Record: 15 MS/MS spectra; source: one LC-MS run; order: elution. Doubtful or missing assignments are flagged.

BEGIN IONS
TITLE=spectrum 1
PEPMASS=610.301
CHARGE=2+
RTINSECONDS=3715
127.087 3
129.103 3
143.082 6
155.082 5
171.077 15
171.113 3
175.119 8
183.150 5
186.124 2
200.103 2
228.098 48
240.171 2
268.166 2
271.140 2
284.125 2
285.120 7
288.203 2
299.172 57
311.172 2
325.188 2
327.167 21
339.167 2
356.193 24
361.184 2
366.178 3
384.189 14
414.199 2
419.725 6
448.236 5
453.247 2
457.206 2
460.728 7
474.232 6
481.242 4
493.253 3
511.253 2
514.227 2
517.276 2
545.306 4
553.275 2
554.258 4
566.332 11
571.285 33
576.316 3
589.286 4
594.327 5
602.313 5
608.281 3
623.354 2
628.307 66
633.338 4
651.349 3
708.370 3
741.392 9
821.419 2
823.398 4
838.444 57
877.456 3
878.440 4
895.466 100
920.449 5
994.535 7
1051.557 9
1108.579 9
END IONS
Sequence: LGEPN(+0.98)YGAEIR [0.85]; alternatively other [0.15]
Modifications: deamidation on N5
Chemical formula: C53H82N14O19
Intensity explained: 5%
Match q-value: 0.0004
Species: Homo sapiens
Ion assignments: 175.119 y1, 460.728 y8(2+), 920.449 y8, 823.398 y7, 545.306 y5, 708.370 y6, 171.113 b2, 288.203 y2

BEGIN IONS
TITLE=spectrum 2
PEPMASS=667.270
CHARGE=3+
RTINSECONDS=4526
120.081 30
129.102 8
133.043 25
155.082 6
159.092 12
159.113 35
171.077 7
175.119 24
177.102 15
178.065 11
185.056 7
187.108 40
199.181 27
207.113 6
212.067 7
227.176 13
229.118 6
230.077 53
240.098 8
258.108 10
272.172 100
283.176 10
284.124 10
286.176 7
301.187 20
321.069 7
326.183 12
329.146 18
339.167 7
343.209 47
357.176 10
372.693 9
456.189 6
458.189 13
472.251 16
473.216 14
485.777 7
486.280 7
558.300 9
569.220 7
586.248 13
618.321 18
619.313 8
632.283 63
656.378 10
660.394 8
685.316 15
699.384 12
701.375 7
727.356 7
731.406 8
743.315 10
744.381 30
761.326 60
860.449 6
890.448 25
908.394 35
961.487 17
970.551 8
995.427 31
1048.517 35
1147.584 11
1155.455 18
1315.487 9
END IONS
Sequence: NN(+0.98)VEQVC(+57.02)C(+57.02)SFEC(+57.02)Q(+0.98)PAR [0.55]; alternatively N(+0.98)NVEQVC(+57.02)C(+57.02)SFEC(+57.02)Q(+0.98)PAR [0.40]
Species: Homo sapiens
Ion assignments, assuming the first: 632.283 y5, 761.326 y6, 230.077 b2, 343.209 y3, 908.394 y7, 995.427 y8, 120.081 imm. F, 133.043 imm. C(cam), 175.119 y1, 329.146 b3, 1155.455 y9, 472.251 y4, 685.316 b6, 586.248 b5, 458.189 b4, 326.183 y3-NH3, 743.315 y6-H2O, 258.108 internal EQ, 357.176 internal VEQ, 1315.487 y10, 240.098 internal EQ-H2O, 212.067 b2-H2O, 569.220 b5-NH3, 321.069 internal C(+57.02)C(+57.02), 339.167 internal VEQ-H2O, 229.118 internal VE

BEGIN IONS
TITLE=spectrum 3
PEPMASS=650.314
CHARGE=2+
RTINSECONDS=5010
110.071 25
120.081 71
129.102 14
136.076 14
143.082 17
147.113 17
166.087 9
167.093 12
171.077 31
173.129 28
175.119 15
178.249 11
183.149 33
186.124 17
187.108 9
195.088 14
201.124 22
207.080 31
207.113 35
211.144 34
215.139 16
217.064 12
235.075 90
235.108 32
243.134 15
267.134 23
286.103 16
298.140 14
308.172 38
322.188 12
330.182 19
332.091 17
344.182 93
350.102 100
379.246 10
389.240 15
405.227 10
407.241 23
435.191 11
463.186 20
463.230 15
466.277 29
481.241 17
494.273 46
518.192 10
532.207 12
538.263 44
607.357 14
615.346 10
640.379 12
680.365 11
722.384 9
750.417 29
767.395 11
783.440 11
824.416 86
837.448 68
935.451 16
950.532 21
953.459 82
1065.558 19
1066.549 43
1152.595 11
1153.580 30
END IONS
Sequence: M(+15.99)SDLSVIGHPID [0.99]
Modifications: oxidation on M1
Chemical formula: C55H90N14O20S
Intensity explained: 44%
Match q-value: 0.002
Species: Homo sapiens
Specificity: one end was not made by the enzyme
Ion assignments: 350.102 b3, 344.182 y3, 235.075 b2, 837.448 y8, 538.263 y5, 308.172 internal IGH, 207.080 a2, 171.077 b2-CH4SO, 750.417 y7, 110.071 imm. H, 407.241 internal VIGH, 950.532 y9, 463.186 b4, 1065.558 y10, 481.241 y4, 332.091 b3-H2O, 286.103 b3-CH4SO, 463.230 y4-H2O, 532.207 b5-H2O, 217.064 b2-H2O, 435.191 a4, 1152.595 y11, 405.227 internal IGHP

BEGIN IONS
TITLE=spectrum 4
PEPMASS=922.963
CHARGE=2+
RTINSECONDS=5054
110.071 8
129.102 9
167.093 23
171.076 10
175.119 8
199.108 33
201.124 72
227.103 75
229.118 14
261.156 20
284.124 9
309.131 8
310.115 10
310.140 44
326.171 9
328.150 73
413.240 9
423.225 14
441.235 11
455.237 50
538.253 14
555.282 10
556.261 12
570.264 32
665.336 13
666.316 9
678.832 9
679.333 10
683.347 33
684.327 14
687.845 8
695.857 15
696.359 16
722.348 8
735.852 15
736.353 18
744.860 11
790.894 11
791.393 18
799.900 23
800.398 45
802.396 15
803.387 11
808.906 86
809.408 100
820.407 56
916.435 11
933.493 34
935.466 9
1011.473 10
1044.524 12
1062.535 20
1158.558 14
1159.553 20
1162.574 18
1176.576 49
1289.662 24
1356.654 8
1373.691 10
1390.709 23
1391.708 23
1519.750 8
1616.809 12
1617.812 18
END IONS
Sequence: DLPETLNELHLDH(+57.02)NK [0.75]; alternatively other [0.25]
Ion assignments: 809.408 y13(2+) iso1, 808.906 y13(2+), 227.103 internal PE, 328.150 internal PET, 201.124 a2, 820.407 y6, 455.237 y3, 1176.576 y9, 800.398 y13-NH3(2+), 310.140 internal PET-H2O, 933.493 y7, 683.347 y5, 199.108 internal PE-CO, 570.264 y4, 1289.662 y10, 799.900 y13-H2O(2+), 1062.535 y8, 261.156 y2, 1159.553 y9-NH3, 1162.574 b10, 1617.812 y13 iso1, 802.396 y6-H2O, 229.118 b2, 538.253 b5-H2O, 1158.558 y9-H2O, 665.336 y5-H2O, 1616.809 y13, 1044.524 y8-H2O, 556.261 b5, 803.387 y6-NH3, 441.235 internal LPET, 1373.691 y11-NH3, 310.115 internal DH(+57.02), 555.282 internal PETLN, 666.316 y5-NH3, 129.102 y1-H2O, 326.171 b3, 1519.750 y12, 309.131 internal H(+57.02)N, 110.071 imm. H

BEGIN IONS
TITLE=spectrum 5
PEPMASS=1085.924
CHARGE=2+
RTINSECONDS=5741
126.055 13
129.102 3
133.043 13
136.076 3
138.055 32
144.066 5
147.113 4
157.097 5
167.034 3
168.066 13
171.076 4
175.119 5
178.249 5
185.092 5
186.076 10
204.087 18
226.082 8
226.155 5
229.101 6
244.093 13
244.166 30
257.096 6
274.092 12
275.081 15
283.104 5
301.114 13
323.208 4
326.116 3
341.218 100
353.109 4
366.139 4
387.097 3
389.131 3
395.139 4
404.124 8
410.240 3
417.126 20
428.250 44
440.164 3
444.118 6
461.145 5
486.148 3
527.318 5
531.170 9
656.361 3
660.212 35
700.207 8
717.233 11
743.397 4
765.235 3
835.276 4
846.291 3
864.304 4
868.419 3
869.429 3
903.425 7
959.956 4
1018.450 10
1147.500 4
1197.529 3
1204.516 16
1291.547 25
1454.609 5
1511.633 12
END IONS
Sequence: C(+39.99)IC(+57.02)NEGYSGEDC(+57.02)SEVSPPK [0.75]; alternatively other [0.25]
Ion assignments: 341.218 y3, 428.250 y4, 660.212 b5, 244.166 y2, 1291.547 y12, 417.126 b3, 1204.516 y11, 275.081 internal C(+57.02)N, 133.043 imm. C(cam), 244.093 internal NE, 301.114 internal NEG, 1511.633 y14, 717.233 b6, 1018.450 y9, 531.170 b4, 226.082 internal NE-H2O, 404.124 internal C(+57.02)NE, 700.207 b6-NH3, 903.425 y8, 229.101 a2, 257.096 b2, 527.318 y5, 1454.609 y13, 461.145 internal C(+57.02)NEG, 283.104 internal NEG-H2O, 226.155 y2-H2O, 185.092 internal SP, 157.097 internal SP-CO, 323.208 y3-H2O, 1147.500 y10, 147.113 y1, 743.397 y7, 129.102 y1-H2O, 410.240 y4-H2O, 656.361 y6, 136.076 imm. Y, 389.131 a3

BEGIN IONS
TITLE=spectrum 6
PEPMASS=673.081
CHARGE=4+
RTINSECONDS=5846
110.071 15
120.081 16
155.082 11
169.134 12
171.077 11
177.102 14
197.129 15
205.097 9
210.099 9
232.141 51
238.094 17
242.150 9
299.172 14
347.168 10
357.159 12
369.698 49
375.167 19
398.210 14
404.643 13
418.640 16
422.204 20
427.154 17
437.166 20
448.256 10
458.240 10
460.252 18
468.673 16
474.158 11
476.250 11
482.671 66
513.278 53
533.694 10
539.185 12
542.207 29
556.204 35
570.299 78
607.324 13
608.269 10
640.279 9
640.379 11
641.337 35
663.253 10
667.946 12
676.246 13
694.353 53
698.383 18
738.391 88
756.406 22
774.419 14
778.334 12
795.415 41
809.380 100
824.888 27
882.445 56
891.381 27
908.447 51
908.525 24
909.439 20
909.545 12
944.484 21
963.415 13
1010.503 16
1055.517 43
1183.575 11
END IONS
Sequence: GFTGLQGLP(+15.99)GPPGPSGDQGASGPAGPSGPR [0.35]; alternatively other [0.65]
Ion assignments: 738.391 y8, 570.299 y6, 882.445 y10, 513.278 y5, 369.698 y8(2+), 795.415 y9, 641.337 y7, 824.888 y19(2+), 756.406 b8-H2O, 944.484 b10, 422.204 internal P(+15.99)GPPG, 120.081 imm. F, 1010.503 y12, 299.172 internal GLQ, 774.419 b8, 177.102 a2, 398.210 y9(2+), 1183.575 y27-H2O(2+), 476.250 b5, 458.240 b5-H2O, 448.256 a5, 205.097 b2

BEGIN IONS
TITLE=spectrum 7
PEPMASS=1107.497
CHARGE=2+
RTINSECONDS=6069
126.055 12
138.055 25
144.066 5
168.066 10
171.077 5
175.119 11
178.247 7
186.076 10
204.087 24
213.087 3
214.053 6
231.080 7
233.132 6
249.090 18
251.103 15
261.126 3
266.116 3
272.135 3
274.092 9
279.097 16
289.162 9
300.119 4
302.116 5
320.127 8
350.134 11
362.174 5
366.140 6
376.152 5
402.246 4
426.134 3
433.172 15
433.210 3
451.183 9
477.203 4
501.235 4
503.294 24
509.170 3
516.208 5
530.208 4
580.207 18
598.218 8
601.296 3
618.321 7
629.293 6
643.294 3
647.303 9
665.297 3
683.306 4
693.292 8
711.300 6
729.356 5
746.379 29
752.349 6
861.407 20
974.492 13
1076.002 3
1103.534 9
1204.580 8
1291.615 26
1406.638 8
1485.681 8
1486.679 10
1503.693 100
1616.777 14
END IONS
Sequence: DYATM(+15.99)LPDSTEIDQDTINR [0.99]
Modifications: oxidation on M5
Chemical formula: C91H144N24O38S
Intensity explained: 77%
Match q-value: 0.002
Species: Homo sapiens
Specificity: one end was not made by the enzyme
Ion assignments: 1503.693 y13, 746.379 y6, 1291.615 y11, 503.294 y4, 861.407 y7, 580.207 b5-H2O, 249.090 internal TM(+15.99), 279.097 b2, 251.103 a2, 433.172 b4-H2O, 1616.777 y14, 974.492 y8, 350.134 b3, 175.119 y1, 1486.679 y13-NH3, 1103.534 y9, 451.183 b4, 647.303 b6-CH4SO, 289.162 y2, 1406.638 y12, 1204.580 y10, 598.218 b5, 1485.681 y13-H2O, 693.292 b6-H2O, 320.127 internal ATM(+15.99), 231.080 internal TM(+15.99)-H2O, 618.321 y5, 233.132 internal M(+15.99)L-CO, 711.300 b6, 752.349 y13(2+), 362.174 internal TM(+15.99)L, 729.356 y6-NH3, 302.116 internal ATM(+15.99)-H2O, 402.246 y3, 530.208 internal PDSTE, 300.119 internal PDS, 683.306 a6, 643.294 internal PDSTEI, 261.126 internal M(+15.99)L, 272.135 y2-NH3, 601.296 y5-NH3, 213.087 internal PD, 433.210 internal ATM(+15.99)L

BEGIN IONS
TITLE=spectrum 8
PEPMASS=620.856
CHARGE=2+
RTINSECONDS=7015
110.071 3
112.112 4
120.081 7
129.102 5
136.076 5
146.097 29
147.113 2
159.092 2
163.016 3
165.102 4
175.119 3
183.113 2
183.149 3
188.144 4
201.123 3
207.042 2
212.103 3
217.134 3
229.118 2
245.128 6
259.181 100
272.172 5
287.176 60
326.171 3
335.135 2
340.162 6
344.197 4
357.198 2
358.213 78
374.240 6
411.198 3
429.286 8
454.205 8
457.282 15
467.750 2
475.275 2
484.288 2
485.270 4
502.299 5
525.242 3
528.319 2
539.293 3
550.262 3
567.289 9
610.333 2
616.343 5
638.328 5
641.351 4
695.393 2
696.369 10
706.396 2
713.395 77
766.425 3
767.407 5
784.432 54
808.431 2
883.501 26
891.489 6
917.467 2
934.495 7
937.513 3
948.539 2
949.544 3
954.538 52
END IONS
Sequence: (+26.02)-LFAVAPNQNLK [0.90]
Modifications: an acetaldehyde adduct on the N-terminus
Intensity explained: 80%
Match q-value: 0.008
Species: Homo sapiens
Ion assignments: 259.181 a2, 358.213 b3, 713.395 y6, 287.176 b2, 784.432 y7, 954.538 y9, 883.501 y8, 457.282 b4, 696.369 y6-NH3, 567.289 internal PNQNL, 429.286 a4, 454.205 internal PNQN, 120.081 imm. F, 374.240 y3, 340.162 internal PNQ, 616.343 y5, 767.407 y7-NH3, 129.102 y1-H2O, 502.299 y4, 112.112 a1, 485.270 y4-NH3, 212.103 internal PN, 937.513 y9-NH3, 411.198 internal APNQ, 147.113 y1, 357.198 y6(2+), 528.319 b5, 484.288 y4-H2O

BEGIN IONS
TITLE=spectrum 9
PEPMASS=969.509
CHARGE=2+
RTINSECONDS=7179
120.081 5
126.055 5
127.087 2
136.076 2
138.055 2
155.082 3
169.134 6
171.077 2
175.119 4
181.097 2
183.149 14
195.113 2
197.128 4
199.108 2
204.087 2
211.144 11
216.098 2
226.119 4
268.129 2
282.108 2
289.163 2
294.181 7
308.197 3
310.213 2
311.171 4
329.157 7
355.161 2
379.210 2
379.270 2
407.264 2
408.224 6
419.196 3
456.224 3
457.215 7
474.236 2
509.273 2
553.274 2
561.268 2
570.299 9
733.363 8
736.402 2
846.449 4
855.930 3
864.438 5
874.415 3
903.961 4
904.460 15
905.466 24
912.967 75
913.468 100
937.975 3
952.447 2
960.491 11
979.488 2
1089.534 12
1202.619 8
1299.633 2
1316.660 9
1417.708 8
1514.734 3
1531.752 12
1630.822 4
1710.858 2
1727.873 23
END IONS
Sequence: unknown

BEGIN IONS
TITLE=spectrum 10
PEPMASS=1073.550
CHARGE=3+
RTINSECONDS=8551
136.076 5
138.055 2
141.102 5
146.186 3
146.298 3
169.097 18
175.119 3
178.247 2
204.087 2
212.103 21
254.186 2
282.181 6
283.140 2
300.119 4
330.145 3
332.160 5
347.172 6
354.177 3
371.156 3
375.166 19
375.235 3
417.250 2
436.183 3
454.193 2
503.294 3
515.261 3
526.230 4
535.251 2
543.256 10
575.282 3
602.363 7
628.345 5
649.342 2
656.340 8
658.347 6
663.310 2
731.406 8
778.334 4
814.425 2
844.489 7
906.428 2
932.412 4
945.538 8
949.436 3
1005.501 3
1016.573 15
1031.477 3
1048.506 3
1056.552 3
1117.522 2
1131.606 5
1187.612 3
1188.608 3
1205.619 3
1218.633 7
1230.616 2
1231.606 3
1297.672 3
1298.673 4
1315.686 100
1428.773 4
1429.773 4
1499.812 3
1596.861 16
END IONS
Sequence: no confident match

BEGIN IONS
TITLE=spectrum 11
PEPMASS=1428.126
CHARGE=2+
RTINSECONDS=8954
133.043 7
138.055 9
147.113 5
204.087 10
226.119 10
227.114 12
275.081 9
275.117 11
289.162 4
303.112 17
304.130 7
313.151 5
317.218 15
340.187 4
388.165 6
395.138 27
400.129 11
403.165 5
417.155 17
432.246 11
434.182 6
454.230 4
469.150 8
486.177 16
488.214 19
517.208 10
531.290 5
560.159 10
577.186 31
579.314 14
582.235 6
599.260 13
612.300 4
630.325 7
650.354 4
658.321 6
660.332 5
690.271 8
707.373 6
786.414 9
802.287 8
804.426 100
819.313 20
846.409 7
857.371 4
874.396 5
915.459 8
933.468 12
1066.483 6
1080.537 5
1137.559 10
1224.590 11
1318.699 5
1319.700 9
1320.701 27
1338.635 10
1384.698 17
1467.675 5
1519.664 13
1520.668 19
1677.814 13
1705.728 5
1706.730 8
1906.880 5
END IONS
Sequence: (+57.02)-NMNC(+57.02)IEMGGNPLENSGFEPGAFDGLK [0.70]; alternatively other [0.30]
Ion assignments: 804.426 y8, 577.186 b4, 819.313 b6, 488.214 internal PGAFD, 417.155 b3, 303.112 b2, 317.218 y3, 579.314 y5, 1677.814 y16, 933.468 y9, 432.246 y4, 275.117 a2, 1224.590 y12, 400.129 b3-NH3, 560.159 b4-NH3, 1137.559 y11, 226.119 internal PGA, 517.208 internal NC(+57.02)IE, 1338.635 y13, 786.414 y8-H2O, 275.081 internal NC(+57.02), 915.459 y9-H2O, 690.271 b5, 802.287 b6-NH3, 133.043 imm. C(cam), 388.165 internal NC(+57.02)I, 707.373 y7, 403.165 internal C(+57.02)IE, 1080.537 y10, 147.113 y1, 1467.675 y14, 650.354 y6, 454.230 internal NPLE, 340.187 internal PLE

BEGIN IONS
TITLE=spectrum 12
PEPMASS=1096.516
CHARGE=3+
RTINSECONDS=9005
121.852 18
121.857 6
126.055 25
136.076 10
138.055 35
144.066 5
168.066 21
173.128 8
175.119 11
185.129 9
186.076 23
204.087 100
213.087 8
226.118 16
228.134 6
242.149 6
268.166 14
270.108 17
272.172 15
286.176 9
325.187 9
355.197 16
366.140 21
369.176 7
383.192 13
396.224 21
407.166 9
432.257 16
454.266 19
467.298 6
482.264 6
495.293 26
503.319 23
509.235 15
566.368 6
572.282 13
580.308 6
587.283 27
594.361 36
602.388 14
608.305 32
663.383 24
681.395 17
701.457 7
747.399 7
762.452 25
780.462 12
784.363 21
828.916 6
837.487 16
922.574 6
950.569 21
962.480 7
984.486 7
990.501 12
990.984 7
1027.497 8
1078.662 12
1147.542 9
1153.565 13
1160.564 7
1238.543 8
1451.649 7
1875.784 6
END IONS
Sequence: LATVGELQAAWRN(+0.98)GFDQC(+57.02)DYGWLSDASVR selected as M+1 [0.80]; alternatively other [0.20]
Ion assignments: 432.257 y4, 268.166 b3-H2O, 1153.565 y10, 990.501 y9, 175.119 y1, 136.076 imm. Y, 185.129 b2, 286.176 b3, 1451.649 y25(2+), 747.399 y7, 1875.784 y16

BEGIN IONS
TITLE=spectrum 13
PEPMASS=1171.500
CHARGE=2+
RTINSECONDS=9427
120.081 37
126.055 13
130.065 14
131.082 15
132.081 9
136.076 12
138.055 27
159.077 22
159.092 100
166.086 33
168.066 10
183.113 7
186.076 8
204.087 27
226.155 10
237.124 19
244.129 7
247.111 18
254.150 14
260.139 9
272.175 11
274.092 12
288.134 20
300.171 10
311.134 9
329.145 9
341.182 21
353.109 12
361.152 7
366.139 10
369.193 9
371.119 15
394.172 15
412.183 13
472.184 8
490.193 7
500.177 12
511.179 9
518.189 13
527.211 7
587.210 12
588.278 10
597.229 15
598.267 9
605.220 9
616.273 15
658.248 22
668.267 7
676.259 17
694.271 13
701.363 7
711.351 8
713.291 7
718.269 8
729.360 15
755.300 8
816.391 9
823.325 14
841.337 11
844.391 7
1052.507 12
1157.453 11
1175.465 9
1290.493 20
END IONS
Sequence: EDGSFSAFGNYDPSGSTWLSAF [0.90]
Modifications: none
Chemical formula: C106H140N24O37
Intensity explained: 41%
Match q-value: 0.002
Species: Homo sapiens
Specificity: one end was not made by the enzyme
Ion assignments: 159.092 imm. W, 120.081 imm. F, 166.086 y1, 1290.493 b12, 237.124 y2, 676.259 b7-H2O, 371.119 b4-H2O, 616.273 internal PSGSTW, 823.325 b8-H2O, 518.189 b5-H2O, 694.271 b7, 1052.507 y10, 136.076 imm. Y, 841.337 b8, 1157.453 b11-H2O, 605.220 b6-H2O, 1175.465 b11, 329.145 internal PSGS, 490.193 internal NYDP

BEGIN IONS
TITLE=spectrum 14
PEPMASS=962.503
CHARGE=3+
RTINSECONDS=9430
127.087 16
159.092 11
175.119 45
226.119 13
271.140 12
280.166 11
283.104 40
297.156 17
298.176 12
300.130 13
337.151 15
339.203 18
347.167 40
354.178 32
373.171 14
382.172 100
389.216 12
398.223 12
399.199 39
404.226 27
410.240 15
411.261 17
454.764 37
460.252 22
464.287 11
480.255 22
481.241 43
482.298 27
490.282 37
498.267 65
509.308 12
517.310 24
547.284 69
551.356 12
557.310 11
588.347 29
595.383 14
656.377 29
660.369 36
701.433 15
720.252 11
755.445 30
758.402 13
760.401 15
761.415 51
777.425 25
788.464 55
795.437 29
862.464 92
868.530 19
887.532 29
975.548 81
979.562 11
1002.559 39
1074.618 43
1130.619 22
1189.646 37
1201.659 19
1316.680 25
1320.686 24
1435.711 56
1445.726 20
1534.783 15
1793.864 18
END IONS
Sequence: (+57.02)-QNVVPTVLALGSDVDMDVLTTLSLGDR [0.30]; alternatively other [0.70]
Ion assignments: 382.172 b3-NH3, 862.464 y8, 975.548 y9, 547.284 y5, 498.267 b4, 1435.711 y13, 761.415 y7, 175.119 y1, 481.241 b4-NH3, 1074.618 y10, 283.104 b2-NH3, 347.167 y3, 399.199 b3, 1189.646 y11, 660.369 y6, 795.437 b7, 482.298 internal PTVLA, 777.425 b7-H2O, 1320.686 y12, 460.252 y4, 480.255 b4-H2O, 1793.864 y17, 411.261 internal PTVL, 1534.783 y14, 410.240 internal NVVP, 373.171 internal LGSD, 595.383 internal PTVLAL, 300.130 b2, 298.176 internal VPT, 979.562 b9, 280.166 internal VPT-H2O

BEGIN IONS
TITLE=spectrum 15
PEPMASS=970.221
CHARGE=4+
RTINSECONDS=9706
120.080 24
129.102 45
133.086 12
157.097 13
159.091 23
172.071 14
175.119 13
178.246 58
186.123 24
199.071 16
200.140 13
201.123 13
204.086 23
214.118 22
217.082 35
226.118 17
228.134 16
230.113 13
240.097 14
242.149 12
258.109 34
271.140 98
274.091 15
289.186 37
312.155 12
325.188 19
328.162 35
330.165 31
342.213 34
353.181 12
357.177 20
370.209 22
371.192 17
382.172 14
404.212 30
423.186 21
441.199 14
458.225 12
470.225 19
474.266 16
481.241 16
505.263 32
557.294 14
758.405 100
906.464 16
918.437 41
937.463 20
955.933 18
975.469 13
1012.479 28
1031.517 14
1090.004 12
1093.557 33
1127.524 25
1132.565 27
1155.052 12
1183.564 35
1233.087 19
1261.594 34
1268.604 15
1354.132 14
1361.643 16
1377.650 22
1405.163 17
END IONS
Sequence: VGNVQELSELSEQVLETLHDAMH(+57.02)ETLC(+57.02)PGVTDAAK [0.15]; alternatively VGNVQELSELSEQVLETLH(+57.02)DAMHETLC(+57.02)PGVTDAAK [0.15]; alternatively other [0.70]
Ion assignments, assuming the first: 758.405 y8, 271.140 b3, 129.102 a2, 918.437 y9, 289.186 y3, 217.082 internal SE, 1183.564 y21(2+), 258.109 internal QE, 1261.594 y12, 342.213 a4, 505.263 y5, 330.165 internal ELS, 404.212 y4, 1132.565 y11, 1127.524 y30(3+), 186.123 internal NV-CO, 370.209 b4, 214.118 internal NV, 357.177 internal VQE, 470.225 internal PGVTD, 1233.087 y22(2+), 371.192 y8-NH3(2+), 1405.163 y25(2+), 228.134 internal VQ, 1361.643 y24(2+), 481.241 b5-NH3, 199.071 internal SE-H2O, 1268.604 b12-NH3, 240.097 internal QE-H2O, 172.071 internal GN, 1031.517 y10, 200.140 y2-H2O, 157.097 b2, 230.113 internal QE-CO, 201.123 y2-NH3, 458.225 internal QELS, 353.181 b4-NH3, 312.155 internal ELS-H2O

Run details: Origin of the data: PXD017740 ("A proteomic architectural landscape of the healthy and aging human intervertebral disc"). The analysed material came from Homo sapiens. Spatial proteomics of human lumbar intervertebral discs from a young and an aged cadaver, sampling 11 locations (outer and inner annulus fibrosus, nucleus pulposus and transition zone) across three disc levels to build a reference proteome and describe age-related changes. Digestion was done with trypsin. Instrument: Orbitrap Fusion Lumos; fragmentation: HCD.